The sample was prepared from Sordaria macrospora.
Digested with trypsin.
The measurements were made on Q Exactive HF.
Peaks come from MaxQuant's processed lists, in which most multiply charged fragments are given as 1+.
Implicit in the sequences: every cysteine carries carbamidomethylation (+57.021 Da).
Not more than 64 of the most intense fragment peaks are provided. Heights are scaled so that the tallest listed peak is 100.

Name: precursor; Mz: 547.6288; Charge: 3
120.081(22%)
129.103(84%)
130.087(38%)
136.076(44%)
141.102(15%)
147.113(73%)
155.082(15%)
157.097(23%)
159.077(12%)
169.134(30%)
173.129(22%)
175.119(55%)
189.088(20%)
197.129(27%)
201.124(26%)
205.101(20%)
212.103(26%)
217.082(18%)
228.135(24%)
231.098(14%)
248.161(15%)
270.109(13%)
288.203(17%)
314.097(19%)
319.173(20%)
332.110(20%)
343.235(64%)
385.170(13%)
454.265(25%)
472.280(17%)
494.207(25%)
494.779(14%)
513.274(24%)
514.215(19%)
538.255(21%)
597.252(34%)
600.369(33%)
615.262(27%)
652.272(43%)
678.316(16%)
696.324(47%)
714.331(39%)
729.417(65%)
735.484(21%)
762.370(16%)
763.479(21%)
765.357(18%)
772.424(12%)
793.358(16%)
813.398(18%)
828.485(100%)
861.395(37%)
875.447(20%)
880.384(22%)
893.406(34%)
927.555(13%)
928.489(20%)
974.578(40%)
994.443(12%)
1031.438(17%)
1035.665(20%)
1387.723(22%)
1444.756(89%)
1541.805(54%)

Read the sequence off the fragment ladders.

Precursor at m/z 547.6288 and 3+, hence neutral mass 1639.865 Da.

The y series is read from the C-terminus and starts from water plus a proton (19.018):
y1 147.113: +128.095 = K
y3 343.235: +196.122 = a gap that could be P + V
y4 472.280: +129.045 = E
y5 600.369: +128.089 = K
y6 729.417: +129.048 = E
y7 828.485: +99.068 = V
y8 927.555: +99.070 = V
y(n) 1387.723: +460.168 = an unresolved gap
y(n) 1444.756: +57.033 = G
y(n) 1541.805: +97.049 = P
Gap from the last y ion to MH+: 99.07 = V

For the b series, read from the N-terminus and start from a proton (1.007):
b2 197.129: +196.122 = a gap that could be P + V
b(n) 714.331: +517.202 = an unresolved gap
b(n) 813.398: +99.067 = V

From these steps alone: VPG(460.168 Da)VVEKE(196.122 Da)K.

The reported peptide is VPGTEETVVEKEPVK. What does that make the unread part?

TEET accounts for the 460.168 gap (calc. 460.181).
PV accounts for the 196.122 gap (calc. 196.121).
The peptide's calculated mass is 1639.867 Da.

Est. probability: 0.99
Ions assigned:
828.485: y7
1444.756: y13
129.103: y1-H2O
147.113: y1
729.417: y6
343.235: y3
1541.805: y14
696.324: b7-H2O
714.331: b7
130.087: y1-NH3
600.369: y5
169.134: a2
615.262: PGTEET internal
197.129: b2
201.124: TV internal
454.265: y4-H2O
1387.723: y12
173.129: TV-CO internal
514.215: PGTEE internal
813.398: b8
472.280: y4
155.082: PG internal
231.098: TE internal
385.170: PGTE internal
927.555: y8
159.077: GT internal